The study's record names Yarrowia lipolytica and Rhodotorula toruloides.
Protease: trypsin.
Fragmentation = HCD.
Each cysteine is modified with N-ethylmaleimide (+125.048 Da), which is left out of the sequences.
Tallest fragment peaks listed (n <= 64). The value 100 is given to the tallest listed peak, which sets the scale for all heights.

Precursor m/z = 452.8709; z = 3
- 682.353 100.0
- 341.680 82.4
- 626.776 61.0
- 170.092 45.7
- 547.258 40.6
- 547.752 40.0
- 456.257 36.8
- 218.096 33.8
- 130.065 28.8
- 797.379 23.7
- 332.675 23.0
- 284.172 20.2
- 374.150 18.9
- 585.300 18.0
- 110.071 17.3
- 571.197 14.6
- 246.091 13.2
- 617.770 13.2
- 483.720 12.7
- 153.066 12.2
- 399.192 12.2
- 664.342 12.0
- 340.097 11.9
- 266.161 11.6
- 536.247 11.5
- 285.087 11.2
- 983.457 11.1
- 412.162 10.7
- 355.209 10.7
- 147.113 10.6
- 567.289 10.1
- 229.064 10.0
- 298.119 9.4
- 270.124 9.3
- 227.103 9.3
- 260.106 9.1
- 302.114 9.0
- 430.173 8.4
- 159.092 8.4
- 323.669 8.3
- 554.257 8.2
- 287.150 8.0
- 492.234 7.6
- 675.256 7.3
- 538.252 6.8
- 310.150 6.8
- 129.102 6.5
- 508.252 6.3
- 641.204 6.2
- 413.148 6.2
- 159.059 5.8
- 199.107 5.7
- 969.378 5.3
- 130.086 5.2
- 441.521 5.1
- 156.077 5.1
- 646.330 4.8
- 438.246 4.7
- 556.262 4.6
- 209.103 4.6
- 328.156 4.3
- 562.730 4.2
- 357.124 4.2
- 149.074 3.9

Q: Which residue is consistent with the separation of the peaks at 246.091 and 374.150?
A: A difference of 128.059 is observed; it matches glutamine (Q), residue mass 128.059.

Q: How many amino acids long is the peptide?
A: The peptide has 11 residues.

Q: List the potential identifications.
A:
  NMQWDPETAHK [0.99]

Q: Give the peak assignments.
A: 147.113: y1, 284.172: y2, 355.209: y3, 456.257: y4, 585.300: y5, 682.353: y6, 341.680: y6++, 797.379: y7, 399.192: y7++, 983.457: y8, 492.234: y8++, 556.262: y9++, 246.091: b2, 374.150: b3, 675.256: b5, 129.102: y1-H2O, 130.086: y1-NH3, 266.161: y2-H2O, 438.246: y4-H2O, 567.289: y5-H2O, 664.342: y6-H2O, 332.675: y6-H2O++, 483.720: y8-NH3++, 547.258: y9-H2O++, 547.752: y9-NH3++, 229.064: b2-NH3, 357.124: b3-NH3, 218.096: a2, 199.107: internal PE-CO, 209.103: internal AH, 227.103: internal PE, 260.106: internal MQ, 302.114: internal WD, 310.150: internal TAH, 430.173: internal QWD, 536.247: internal PETAH, 110.071: immonium H, 159.092: immonium W

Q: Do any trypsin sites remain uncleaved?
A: None were missed.

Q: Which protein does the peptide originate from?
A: BY PROTMAP: gi|647398297|emb|CDR42071.1| RHTO0S06e09450g1_1 [Rhodosporidium toruloides] (FGENESH: predicted gene_3.560, A0A0K3CBI4, Rhodotorula toruloides), residues 492 to 502 (not unique: other genes encoding it, 2).

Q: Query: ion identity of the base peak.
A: The ion observed at m/z 682.353 is y6. It represents the last 6 residues (PETAHK), charge 1+.

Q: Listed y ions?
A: y1, y2, y3, y4, y5, y6, y7, y8 and y9.